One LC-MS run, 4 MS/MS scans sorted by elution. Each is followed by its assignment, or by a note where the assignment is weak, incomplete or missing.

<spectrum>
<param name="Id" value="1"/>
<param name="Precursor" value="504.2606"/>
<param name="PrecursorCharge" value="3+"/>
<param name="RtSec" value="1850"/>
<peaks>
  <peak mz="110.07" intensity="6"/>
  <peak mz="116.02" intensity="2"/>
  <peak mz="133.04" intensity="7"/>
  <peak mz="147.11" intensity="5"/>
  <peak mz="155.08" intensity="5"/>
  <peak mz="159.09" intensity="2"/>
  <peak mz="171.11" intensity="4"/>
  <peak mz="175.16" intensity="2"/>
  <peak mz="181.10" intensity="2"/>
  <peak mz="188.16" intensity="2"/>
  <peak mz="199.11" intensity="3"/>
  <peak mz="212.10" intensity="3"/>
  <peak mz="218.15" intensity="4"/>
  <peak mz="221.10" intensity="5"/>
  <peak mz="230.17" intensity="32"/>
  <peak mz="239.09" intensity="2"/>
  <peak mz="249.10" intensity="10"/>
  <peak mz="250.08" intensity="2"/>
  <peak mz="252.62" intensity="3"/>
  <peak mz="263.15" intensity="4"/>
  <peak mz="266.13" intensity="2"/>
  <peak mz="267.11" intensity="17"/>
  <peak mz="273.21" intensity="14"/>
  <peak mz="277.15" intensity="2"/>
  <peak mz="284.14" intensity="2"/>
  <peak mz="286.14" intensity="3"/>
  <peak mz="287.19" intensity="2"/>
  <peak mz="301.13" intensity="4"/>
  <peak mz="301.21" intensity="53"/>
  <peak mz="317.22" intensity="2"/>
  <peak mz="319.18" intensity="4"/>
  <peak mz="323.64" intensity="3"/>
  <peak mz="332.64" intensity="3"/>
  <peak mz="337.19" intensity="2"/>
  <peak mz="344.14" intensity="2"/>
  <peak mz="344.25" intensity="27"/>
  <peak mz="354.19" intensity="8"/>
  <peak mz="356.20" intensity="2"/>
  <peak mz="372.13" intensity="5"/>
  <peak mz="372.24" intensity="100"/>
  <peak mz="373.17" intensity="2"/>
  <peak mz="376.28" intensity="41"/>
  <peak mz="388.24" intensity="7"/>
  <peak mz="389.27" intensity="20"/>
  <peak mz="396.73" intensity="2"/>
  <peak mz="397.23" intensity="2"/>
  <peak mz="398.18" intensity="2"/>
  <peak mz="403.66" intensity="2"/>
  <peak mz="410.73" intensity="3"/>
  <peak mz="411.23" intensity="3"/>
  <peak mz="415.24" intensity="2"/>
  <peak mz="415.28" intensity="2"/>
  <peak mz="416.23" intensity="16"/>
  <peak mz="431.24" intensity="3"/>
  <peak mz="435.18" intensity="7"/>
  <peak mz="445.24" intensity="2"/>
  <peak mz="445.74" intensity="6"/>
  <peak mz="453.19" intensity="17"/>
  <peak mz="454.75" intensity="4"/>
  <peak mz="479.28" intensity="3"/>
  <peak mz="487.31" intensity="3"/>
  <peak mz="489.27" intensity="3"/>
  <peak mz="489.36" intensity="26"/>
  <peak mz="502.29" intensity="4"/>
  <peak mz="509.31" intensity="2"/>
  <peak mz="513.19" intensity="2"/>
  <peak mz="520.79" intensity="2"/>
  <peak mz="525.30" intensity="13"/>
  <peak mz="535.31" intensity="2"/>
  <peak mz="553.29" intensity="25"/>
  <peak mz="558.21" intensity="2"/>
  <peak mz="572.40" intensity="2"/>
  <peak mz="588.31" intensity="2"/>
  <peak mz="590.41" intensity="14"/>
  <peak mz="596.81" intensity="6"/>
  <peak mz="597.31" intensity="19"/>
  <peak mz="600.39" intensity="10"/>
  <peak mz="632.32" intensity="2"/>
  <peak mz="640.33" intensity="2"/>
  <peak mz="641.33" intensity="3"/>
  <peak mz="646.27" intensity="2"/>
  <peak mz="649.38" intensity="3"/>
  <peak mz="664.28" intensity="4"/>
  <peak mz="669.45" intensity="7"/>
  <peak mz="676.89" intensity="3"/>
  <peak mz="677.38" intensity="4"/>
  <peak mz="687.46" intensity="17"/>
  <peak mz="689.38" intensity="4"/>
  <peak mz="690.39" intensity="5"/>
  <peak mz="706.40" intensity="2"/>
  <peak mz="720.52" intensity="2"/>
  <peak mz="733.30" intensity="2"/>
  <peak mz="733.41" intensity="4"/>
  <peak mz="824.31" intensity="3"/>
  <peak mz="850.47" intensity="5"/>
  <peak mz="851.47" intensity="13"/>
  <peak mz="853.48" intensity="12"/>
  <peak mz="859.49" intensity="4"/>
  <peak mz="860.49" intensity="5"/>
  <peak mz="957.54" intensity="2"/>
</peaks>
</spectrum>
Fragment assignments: y1 +K[+229.1629] 376.28, y2 +I 489.36, y3 +T 590.41, y4 +P 687.46, b2 +EH 267.11, b3 +W 453.19, b5 +PN 664.28, b5²⁺ 332.64, b6 +C[+57.0215] 824.31, y3-H2O 572.40, y3-NH3²⁺ 287.19, y4-H2O 669.45, y5-H2O²⁺ 415.24, y7-H2O²⁺ 520.79, b2-H2O 249.10, b3-H2O 435.18, b5-H2O 646.27, b5-H2O²⁺ 323.64, b6-H2O²⁺ 403.66, internal PNC[+57.0215] 372.13, internal WPN 398.18, internal WPNC[+57.0215] 558.21, Imm-H 110.07, Imm-C(cam) 133.04, Imm-W 159.09, intact tag 230.17
Potential peptides: {"EHWPNC[+57.0215]PTIK[+229.1629]": "99%"}
Chemical formula: C65[13C]4H104N17[15N]O18S; Error: -0.1 ppm; Backbone bonds with an ion: 7 of 9; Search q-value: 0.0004; Organism: Felis catus

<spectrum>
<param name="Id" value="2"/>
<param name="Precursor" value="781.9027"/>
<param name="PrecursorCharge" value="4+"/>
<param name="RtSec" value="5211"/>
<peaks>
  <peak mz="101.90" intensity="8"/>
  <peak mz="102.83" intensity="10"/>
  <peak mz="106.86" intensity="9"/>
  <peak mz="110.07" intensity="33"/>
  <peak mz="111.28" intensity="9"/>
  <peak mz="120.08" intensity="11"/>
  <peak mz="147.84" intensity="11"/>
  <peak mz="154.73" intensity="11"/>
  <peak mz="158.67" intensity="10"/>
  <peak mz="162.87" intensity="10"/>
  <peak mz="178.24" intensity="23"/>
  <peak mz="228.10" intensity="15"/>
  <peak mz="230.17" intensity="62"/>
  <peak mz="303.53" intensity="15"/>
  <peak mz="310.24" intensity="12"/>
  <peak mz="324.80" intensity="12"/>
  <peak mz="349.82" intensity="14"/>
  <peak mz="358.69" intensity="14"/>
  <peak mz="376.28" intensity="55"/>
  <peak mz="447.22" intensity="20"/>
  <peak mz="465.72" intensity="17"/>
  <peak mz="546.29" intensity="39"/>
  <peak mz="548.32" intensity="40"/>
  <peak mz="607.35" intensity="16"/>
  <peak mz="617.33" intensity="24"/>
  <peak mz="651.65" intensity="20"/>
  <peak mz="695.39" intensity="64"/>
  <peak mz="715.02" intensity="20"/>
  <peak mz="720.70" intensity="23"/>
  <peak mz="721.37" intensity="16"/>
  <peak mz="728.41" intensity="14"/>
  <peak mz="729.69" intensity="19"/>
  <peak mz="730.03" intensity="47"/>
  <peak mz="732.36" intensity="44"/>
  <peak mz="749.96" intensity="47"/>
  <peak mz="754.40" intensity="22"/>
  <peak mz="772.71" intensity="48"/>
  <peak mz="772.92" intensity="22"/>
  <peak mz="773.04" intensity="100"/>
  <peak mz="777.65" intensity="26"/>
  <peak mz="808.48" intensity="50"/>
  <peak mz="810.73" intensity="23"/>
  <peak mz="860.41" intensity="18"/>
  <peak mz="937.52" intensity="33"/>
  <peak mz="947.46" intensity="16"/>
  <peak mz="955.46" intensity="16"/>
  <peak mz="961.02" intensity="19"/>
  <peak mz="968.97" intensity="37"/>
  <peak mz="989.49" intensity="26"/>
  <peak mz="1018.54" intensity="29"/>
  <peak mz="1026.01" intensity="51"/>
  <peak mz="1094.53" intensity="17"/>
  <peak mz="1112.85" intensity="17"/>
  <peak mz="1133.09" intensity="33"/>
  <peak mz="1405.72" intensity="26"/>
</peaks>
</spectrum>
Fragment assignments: y1 +K[+229.1629] 376.28, y3 +GD 548.32, y4 +F 695.39, y5 +L 808.48, y6 +E 937.52, y12²⁺ 961.02, b2 +[+229.1629]-GC[+57.0215] 447.22, b3 +V 546.29, b4 +A 617.33, b5 +D 732.36, b6 +Q 860.41, b14²⁺ 968.97, b16³⁺ +LH 729.69, b17³⁺ +E 772.71, Imm-H 110.07, Imm-F 120.08, intact tag 230.17, b16³⁺+i 730.03, b17³⁺+i 773.04
Potential peptides: {"[+229.1629]-GC[+57.0215]VADQSAANC[+57.0215]EK[+229.1629]SLHELFGDK[+229.1629] selected as M+1": "90%", "[+229.1629]-GC[+57.0215]VADQSAAN[+0.9840]C[+57.0215]EK[+229.1629]SLHELFGDK[+229.1629]": "10%"}
Chemical formula: C124[13C]12H218N33[15N]3O43S2; Backbone bonds with an ion: 12 of 21; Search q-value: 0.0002; Organism: Felis catus

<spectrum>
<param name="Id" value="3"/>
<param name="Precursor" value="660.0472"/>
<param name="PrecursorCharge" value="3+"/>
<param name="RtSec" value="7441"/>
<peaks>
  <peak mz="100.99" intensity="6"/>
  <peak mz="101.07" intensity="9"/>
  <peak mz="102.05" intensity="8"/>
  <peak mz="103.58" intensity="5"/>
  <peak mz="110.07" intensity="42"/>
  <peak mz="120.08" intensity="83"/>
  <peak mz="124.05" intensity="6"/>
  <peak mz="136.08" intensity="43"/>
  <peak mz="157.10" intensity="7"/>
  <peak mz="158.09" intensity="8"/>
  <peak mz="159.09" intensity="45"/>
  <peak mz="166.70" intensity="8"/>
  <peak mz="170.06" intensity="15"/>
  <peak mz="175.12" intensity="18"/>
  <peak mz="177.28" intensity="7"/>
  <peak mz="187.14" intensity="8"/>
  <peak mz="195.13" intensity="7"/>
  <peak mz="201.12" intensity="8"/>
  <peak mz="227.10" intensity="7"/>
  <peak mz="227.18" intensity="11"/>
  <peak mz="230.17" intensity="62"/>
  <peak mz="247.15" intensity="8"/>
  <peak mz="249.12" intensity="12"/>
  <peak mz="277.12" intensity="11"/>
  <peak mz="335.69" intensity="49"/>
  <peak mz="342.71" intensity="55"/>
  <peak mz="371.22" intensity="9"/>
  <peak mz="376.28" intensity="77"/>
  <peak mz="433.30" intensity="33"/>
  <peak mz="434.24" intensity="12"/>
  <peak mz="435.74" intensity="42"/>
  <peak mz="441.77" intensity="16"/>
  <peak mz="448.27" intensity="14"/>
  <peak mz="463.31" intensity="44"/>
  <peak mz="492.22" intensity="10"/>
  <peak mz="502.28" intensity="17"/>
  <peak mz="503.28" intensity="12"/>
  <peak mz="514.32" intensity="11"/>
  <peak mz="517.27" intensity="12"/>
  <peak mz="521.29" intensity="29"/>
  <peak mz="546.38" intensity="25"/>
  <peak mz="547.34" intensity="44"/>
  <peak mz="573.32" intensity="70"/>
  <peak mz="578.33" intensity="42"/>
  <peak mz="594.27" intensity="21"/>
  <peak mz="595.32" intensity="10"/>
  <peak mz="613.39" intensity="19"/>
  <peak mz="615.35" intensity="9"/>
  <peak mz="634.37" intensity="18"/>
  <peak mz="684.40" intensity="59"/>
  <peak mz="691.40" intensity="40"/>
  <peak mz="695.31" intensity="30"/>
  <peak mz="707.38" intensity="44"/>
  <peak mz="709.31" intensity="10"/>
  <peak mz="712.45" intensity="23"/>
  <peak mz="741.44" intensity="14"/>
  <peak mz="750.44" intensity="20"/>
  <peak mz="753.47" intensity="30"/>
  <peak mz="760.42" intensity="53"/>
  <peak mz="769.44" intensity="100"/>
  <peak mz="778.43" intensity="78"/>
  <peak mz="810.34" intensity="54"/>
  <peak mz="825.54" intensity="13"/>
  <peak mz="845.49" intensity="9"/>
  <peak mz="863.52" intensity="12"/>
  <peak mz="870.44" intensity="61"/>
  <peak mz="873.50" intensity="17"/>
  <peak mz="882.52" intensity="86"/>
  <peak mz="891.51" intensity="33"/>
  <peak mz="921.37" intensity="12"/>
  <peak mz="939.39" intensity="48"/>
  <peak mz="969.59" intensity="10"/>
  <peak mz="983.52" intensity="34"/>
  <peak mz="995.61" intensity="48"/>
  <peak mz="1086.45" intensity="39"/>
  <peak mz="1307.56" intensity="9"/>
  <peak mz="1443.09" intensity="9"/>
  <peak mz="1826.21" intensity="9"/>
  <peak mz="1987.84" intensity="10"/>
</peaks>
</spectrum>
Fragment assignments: y1 +K[+229.1629] 376.28, y2 +G 433.30, y3 +L 546.38, b3 +[+229.1629]-VGQ 514.32, b4 +V 613.39, b5 +V 712.45, b6 +L 825.54, b8 +SG 969.59, y6-CH4SO 845.49, Imm-Q 101.07, intact tag 230.17
Potential peptides: {"[+229.1629]-VGQVVLSGVDTM[+15.9949]LGK[+229.1629] selected as M+1": "70%"}

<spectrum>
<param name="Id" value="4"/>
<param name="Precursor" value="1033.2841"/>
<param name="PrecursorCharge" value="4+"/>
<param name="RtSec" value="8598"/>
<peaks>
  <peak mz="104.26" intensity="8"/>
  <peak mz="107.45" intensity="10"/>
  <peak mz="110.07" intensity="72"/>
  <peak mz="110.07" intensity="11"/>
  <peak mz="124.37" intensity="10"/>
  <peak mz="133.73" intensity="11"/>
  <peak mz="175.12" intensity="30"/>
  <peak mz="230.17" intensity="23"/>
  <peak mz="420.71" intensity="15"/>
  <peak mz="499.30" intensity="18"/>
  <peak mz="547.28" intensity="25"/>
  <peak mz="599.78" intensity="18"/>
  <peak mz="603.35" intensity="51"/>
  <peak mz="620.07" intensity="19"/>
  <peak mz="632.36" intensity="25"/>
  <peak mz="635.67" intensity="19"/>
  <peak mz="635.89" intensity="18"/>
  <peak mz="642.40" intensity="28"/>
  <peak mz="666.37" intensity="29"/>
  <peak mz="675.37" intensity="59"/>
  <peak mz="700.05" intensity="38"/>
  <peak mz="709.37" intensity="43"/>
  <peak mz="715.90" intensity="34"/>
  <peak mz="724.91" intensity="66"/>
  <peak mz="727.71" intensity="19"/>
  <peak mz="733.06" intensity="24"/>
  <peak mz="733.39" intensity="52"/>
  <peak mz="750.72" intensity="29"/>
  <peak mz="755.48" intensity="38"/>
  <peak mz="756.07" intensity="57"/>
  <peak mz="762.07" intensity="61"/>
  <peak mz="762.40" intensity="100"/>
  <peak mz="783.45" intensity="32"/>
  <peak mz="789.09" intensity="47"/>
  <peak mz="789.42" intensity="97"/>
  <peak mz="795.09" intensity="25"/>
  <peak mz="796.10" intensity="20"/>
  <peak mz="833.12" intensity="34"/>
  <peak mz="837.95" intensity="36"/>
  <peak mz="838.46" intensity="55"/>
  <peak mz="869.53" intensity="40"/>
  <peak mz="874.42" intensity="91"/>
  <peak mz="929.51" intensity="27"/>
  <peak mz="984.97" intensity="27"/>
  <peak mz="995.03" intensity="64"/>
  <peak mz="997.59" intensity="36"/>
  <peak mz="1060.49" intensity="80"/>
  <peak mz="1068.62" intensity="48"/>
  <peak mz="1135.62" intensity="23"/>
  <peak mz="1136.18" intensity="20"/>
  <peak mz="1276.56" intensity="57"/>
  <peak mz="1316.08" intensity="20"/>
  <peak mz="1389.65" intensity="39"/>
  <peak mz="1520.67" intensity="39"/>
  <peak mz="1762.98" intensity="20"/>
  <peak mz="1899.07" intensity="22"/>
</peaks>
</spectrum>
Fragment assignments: y1 +R 175.12, y5 547.28, y8 +PTE 874.42, y10 +GE 1060.49, y12 +TD 1276.56, y13 +L 1389.65, y14 +M 1520.67, b4 642.40, b5 +L 755.48, b6 +N 869.53, b7 +Q 997.59, b8 +A 1068.62, b9²⁺ +H 603.35, b11²⁺ +GS 675.37, b12²⁺ +V 724.91, b14²⁺ +PE 837.95, b17²⁺ +LSN 995.03, b18³⁺ +H 709.37, b19³⁺ +A 733.06, b20³⁺ +S 762.07, b21³⁺ +V 795.09, b11-H2O²⁺ 666.37, b12-H2O²⁺ 715.90, Imm-H 110.07, intact tag 230.17, b19³⁺+i 733.39, b20³⁺+i 762.40, b14²⁺+i 838.46
Potential peptides: {"[+229.1629]-GIEILNQAHGSVPELSNHASVLIMLTDGEPTEGVTDR selected as M+1": "99%"}
Chemical formula: C174[13C]4H291N48[15N]O61S; Backbone bonds with an ion: 21 of 36; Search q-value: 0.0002; Organism: Felis catus

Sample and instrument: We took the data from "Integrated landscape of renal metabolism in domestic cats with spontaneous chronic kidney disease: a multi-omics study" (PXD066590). Sample from Felis catus. The sample: material: kidney medulla. Enzyme: trypsin. Analysis was carried out on Orbitrap Fusion Lumos.